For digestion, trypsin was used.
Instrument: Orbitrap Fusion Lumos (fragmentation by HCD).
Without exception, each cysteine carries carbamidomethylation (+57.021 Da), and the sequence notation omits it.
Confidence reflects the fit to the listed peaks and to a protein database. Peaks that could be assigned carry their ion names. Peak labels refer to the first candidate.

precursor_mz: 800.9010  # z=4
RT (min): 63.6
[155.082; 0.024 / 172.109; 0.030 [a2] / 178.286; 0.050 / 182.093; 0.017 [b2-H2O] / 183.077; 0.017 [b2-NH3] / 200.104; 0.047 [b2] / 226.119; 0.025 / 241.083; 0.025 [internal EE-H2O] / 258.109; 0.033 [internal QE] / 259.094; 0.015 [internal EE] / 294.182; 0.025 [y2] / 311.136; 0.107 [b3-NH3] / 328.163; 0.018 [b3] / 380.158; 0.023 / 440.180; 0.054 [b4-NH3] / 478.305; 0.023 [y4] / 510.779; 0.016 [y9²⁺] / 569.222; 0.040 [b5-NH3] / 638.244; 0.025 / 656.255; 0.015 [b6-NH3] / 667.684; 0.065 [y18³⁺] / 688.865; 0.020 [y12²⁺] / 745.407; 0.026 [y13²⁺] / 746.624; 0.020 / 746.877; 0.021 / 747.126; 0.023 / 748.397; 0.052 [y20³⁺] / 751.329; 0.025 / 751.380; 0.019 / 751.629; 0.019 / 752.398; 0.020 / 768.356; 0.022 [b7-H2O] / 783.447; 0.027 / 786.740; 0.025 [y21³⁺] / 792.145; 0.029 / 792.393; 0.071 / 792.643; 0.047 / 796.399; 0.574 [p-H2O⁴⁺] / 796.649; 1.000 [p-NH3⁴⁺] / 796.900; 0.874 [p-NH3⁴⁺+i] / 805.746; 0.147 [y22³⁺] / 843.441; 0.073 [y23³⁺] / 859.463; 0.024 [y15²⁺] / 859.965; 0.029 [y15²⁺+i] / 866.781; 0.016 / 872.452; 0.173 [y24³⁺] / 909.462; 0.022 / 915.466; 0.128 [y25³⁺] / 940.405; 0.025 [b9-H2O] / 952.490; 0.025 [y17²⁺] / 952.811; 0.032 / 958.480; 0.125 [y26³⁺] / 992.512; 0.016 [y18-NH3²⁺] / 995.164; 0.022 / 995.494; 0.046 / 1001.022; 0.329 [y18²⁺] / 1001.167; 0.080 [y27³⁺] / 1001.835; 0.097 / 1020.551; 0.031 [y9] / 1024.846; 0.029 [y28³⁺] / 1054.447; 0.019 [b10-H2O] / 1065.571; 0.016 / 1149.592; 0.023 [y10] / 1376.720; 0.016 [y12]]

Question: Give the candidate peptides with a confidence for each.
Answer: QAQEESLGDNKPADDLLNLEGVDRDLAFK
Conf.: 0.99

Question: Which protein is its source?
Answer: Transcription termination/antitermination protein NusA (nusA, P0AFF8), residues 419 to 447.

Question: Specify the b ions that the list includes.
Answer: b2 and b3.

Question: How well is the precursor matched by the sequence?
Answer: m/z (calc) = 800.8981; error = +3.6 ppm.

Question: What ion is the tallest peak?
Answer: m/z 796.649 is due to p-NH3⁴⁺, that is, the whole peptide after loss of ammonia.